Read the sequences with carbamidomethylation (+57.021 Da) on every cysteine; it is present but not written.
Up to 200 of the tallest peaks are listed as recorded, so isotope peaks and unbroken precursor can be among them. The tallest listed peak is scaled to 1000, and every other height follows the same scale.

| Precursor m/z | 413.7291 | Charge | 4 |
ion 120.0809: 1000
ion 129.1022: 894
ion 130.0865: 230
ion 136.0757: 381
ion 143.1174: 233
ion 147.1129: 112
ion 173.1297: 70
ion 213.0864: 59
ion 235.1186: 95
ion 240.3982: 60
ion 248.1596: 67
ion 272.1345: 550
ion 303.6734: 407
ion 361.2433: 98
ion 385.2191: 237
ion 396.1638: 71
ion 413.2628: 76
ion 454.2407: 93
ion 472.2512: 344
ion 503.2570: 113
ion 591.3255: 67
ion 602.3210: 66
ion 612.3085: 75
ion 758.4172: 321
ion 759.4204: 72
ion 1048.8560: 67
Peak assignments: y1 147.1129 | y3 361.2433 | y6 758.4172 | b2 272.1345 | b3 385.2191 | b4 472.2512 | y1-H2O 129.1022 | y1-NH3 130.0865 | b4-H2O 454.2407 | internal PH 235.1186 | internal PHYTI 612.3085 | F immonium 120.0809 | Y immonium 136.0757 | y6 isotope 759.4204
Match: RDLSFFKPHYTIK, probability 99%
Monoisotopic mass: 1650.8882 Da | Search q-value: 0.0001

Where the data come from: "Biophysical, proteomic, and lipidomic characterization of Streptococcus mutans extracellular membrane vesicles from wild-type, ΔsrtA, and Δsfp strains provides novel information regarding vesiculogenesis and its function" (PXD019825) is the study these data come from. Taxon: Streptococcus mutans serotype C. Conditions of this sample: material: cytoplasmic membrane; medium: Terleckyj defined medium; genotype: wild type. Protein digestion was performed with trypsin. Acquired on Q Exactive HF.